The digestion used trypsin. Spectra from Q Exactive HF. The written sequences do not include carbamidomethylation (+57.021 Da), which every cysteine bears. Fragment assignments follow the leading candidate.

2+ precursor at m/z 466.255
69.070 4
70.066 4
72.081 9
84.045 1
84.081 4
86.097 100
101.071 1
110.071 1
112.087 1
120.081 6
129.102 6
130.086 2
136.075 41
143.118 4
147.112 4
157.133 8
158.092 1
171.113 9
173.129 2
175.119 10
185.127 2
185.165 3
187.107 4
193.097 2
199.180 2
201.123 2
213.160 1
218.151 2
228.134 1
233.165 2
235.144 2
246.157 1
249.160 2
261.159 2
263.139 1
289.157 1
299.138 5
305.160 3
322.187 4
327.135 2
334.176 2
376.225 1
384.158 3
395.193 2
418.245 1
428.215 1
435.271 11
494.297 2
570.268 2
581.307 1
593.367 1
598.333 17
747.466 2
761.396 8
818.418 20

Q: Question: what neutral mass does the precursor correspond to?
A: Neutral mass = 2 × (m/z − 1.00728) = 930.495 Da.

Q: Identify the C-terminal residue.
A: R (arginine).

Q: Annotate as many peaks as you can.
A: y1 at 175.119; y2 at 322.187; y3 at 435.271; y4 at 598.333; y5 at 761.396; y6 at 818.418; b2 at 171.113; b3 at 334.176; y1-NH3 at 158.092; y2-NH3 at 305.160; y3-NH3 at 418.245; y4-NH3 at 581.307; a2 at 143.118; LF-CO internal at 233.165; LF internal at 261.159; YY-CO internal at 299.138; YY internal at 327.135; GYY internal at 384.158; imm. L/I at 86.097; imm. R-NH3 at 112.087; imm. F at 120.081; imm. Y at 136.075

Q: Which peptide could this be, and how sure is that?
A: IGYYLFR
Posterior probability: 99%